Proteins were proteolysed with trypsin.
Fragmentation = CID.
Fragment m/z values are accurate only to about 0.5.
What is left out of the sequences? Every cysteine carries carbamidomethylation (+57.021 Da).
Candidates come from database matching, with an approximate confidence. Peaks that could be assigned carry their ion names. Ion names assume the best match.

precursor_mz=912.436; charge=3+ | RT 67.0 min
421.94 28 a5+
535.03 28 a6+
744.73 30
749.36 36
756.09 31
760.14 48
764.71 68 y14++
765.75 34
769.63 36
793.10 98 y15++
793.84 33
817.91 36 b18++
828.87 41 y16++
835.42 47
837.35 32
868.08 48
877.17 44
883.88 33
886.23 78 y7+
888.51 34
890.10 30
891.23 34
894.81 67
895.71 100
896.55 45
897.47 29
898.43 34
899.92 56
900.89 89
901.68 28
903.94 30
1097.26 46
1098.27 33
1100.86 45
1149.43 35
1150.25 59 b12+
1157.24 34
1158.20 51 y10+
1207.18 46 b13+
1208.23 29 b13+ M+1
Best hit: HTGPGILSMANAGPGTN[Deamidated]GSQFFICTAK [55%] / other [45%]